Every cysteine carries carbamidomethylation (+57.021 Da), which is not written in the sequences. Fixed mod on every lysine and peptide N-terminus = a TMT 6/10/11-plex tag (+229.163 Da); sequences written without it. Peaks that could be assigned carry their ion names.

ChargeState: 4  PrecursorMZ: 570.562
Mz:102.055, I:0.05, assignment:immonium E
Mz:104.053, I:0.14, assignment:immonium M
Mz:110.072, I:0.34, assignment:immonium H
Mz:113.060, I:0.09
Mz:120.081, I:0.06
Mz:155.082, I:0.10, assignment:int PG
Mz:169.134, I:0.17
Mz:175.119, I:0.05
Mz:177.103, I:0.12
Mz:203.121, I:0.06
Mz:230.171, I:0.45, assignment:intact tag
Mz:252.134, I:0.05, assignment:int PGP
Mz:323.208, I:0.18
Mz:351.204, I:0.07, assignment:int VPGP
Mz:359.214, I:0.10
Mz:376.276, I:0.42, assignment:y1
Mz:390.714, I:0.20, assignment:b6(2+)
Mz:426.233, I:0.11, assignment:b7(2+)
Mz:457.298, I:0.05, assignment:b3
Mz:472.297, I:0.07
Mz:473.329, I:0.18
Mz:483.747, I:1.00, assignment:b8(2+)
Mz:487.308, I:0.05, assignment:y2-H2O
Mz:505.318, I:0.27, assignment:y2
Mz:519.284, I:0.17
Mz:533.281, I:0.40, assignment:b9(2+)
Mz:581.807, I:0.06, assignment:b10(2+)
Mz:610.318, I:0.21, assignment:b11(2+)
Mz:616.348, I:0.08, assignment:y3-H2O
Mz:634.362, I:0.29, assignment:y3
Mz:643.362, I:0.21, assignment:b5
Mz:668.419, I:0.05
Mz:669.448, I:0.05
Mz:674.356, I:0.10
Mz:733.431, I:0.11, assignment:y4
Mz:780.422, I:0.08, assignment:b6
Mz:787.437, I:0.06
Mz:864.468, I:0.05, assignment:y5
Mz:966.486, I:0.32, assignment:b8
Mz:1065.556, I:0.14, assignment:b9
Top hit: AGVGEHADVPGPVMVEEK
Match confidence: very high, 99%
Could also be: none
Elemental formula: C94[13C]8H165N23[15N]2O31S
Matched intensity: 78%
Bonds covered: 13 of 17
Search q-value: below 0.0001
Precursor neutral mass: 2278.219 Da
Order taken from the database: A1-V3, G4-E5, P12-V13

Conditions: Origin (species): Mus musculus. Experimental condition: material: skeletal muscle. Proteins were subjected to digestion with trypsin. Instrument | Q Exactive HF.